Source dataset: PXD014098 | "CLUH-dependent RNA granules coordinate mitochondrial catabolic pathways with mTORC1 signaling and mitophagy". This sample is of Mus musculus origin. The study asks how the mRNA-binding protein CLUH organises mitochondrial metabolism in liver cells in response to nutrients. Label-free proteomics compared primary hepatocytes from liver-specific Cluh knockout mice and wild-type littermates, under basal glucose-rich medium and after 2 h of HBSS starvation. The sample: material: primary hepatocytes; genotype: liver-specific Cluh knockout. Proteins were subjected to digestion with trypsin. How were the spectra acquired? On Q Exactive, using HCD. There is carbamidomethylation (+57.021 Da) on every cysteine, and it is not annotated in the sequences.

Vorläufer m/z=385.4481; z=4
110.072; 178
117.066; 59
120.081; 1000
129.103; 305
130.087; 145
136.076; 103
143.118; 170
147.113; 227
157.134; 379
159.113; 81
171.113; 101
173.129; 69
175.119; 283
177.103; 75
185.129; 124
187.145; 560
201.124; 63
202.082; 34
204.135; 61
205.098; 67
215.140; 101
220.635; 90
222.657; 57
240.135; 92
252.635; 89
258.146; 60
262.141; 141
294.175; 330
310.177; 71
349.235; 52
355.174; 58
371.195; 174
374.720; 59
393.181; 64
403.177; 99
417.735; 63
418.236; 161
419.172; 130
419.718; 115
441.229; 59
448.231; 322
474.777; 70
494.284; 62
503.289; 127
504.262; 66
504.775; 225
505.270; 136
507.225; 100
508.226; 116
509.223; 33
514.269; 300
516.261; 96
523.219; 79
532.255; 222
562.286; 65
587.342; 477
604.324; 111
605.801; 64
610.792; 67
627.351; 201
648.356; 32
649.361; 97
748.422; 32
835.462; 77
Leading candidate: TLNSDLGPHWRDK [0.99]
PTMs: none
Chemical formula: C67H103N21O21
Calculated mass: 1537.7637 Da
Share of listed intensity explained: 31%
Bond coverage: 11 of 12
Protein: Atypical kinase COQ8A, mitochondrial (Coq8a, Q60936)
Position in protein: 312-324
Fragment matches: 110.07 (H immonium) | 129.10 (y1-H2O+) | 130.09 (y1-NH3+) | 147.11 (y1+) | 187.15 (a2+) | 215.14 (b2+) | 262.14 (y2+) | 371.20 (y5++) | 418.24 (y3+) | 419.72 (y6++) | 448.23 (y7++) | 504.78 (y8++) | 562.29 (y9++) | 604.32 (y4+) | 605.80 (y10++)
Probable second peptide in the scan: M[Oxidation]RDILNMDK/3 at m/z 384.52, with 393.18 (y3+) | 419.17 (b3+) | 507.23 (y4+) | 532.26 (b4+)